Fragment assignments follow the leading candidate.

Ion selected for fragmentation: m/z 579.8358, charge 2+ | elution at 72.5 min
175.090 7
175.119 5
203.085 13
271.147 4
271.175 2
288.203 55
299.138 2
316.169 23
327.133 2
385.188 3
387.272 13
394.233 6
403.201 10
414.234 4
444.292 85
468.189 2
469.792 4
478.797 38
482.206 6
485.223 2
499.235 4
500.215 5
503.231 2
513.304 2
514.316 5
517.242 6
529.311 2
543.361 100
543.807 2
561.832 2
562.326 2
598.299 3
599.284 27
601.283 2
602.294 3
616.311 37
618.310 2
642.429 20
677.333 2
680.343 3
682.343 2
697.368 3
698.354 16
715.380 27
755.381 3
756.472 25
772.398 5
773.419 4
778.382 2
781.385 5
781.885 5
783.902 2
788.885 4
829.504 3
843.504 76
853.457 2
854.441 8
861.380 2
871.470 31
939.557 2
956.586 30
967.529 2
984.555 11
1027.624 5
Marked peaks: [(175.12, "y1"), (288.20, "y2"), (387.27, "y3"), (444.29, "y4"), (543.36, "y5"), (642.43, "y6"), (756.47, "y7"), (843.50, "y8"), (956.59, "y9"), (478.80, "y9++"), (1027.62, "y10"), (514.32, "y10++"), (203.09, "b2"), (316.17, "b3"), (403.20, "b4"), (517.24, "b5"), (616.31, "b6"), (715.38, "b7"), (772.40, "b8"), (871.47, "b9"), (984.56, "b10"), (271.18, "y2-NH3"), (939.56, "y9-NH3"), (469.79, "y9-H2O++"), (385.19, "b4-H2O"), (499.24, "b5-H2O"), (500.22, "b5-NH3"), (598.30, "b6-H2O"), (599.28, "b6-NH3"), (697.37, "b7-H2O"), (698.35, "b7-NH3"), (755.38, "b8-NH3"), (853.46, "b9-H2O"), (854.44, "b9-NH3"), (967.53, "b10-NH3"), (175.09, "a2"), (414.23, "int. ISNV")]
Best match: MAISNVVGVIR (99%)
Mods: none
Chemical formula: C50H91N15O14S
Calculated mass: 1157.6591 Da
Error: -1.7 ppm
Share of listed intensity explained: 90%
Cleavages seen: 10 of 10
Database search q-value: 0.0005
Observed mass: 1157.657 Da

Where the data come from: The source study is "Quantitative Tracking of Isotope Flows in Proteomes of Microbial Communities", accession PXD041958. The study develops a proteomic stable isotope probing method that identifies and quantifies 15N incorporation into thousands of proteins from microbial community samples. It was validated with acid mine drainage biofilm standards of known 15N enrichment and then used to follow 15N flow from established into regrowing biofilms over time. These runs are repeat injections of one dynamic SIP sample at the first time point. Conditions of this sample: organism: acid mine drainage microbial community; material: biofilm; time: time point 0; setting: laboratory bioreactor, 40 °C, aerobic. The protein sample was treated with trypsin for digestion. Spectra were acquired by CID fragmentation; the instrument was LTQ Orbitrap Velos.